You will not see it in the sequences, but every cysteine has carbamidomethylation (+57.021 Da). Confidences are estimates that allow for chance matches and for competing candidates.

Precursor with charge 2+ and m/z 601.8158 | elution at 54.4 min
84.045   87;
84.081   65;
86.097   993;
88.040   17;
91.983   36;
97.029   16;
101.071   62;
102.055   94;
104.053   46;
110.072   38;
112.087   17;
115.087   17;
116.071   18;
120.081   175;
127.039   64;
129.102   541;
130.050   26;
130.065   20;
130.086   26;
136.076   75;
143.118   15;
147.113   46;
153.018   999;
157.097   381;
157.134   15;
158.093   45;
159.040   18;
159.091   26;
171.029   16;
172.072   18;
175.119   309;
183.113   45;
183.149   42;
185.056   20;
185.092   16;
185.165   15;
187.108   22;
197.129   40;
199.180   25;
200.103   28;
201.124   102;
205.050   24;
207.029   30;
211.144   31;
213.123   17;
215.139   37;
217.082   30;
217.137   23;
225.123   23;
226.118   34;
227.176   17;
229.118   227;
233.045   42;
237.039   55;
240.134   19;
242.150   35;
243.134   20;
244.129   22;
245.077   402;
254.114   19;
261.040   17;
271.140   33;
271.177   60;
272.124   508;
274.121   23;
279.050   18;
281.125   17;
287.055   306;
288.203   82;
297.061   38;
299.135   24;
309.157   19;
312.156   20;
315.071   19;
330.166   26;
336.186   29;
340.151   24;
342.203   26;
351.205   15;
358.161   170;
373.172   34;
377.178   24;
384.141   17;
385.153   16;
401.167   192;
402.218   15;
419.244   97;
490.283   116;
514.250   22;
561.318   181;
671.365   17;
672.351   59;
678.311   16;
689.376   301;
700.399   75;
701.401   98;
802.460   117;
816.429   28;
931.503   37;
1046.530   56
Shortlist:
1. [Carbamyl]-LDEIQAAMLR - strong
Modifications: carbamylation on the N-terminus | Elemental formula: C50H87N15O17S | Cleavages seen: 9 of 9 | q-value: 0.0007
Matched peaks: 86.097 = imm L/I, 129.102 = a1, 272.124 = b2, 245.077 = internal DE, 157.097 = b1, 175.119 = y1, 689.376 = y6, 401.167 = b3, 561.318 = y5, 358.161 = internal DEI, 802.460 = y7, 490.283 = y4, 419.244 = y3, 102.055 = imm E, 84.045 = imm E-H2O, 288.203 = y2, 101.071 = imm Q, 271.177 = y2-NH3, 672.351 = y6-NH3, 1046.530 = y9, 104.053 = imm M, 158.093 = y1-NH3, 931.503 = y8, 215.139 = internal EI-CO, 242.150 = internal IQ, 373.172 = a3, 271.140 = internal QAA, 217.082 = internal DE-CO, 200.103 = internal QA, 340.151 = internal DEI-H2O, 274.121 = internal AAM, 225.123 = internal EI-H2O, 244.129 = a2, 514.250 = b4, 243.134 = internal EI, 254.114 = b2-H2O, 112.087 = imm R-NH3, 88.040 = imm D, 402.218 = y3-NH3

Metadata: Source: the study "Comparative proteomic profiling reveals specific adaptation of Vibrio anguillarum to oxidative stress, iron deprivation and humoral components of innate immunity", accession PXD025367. The origin of the sample is Vibrio anguillarum. The study examines how the fish pathogen Vibrio anguillarum adapts its proteome to conditions mimicking vibriosis: growth phase, oxidative stress, iron limitation and exposure to salmon serum (complement). Cell pellets and secretomes were profiled by label-free proteomics. Peptides were generated by digestion with trypsin. Instrument: Q Exactive (fragmentation by HCD).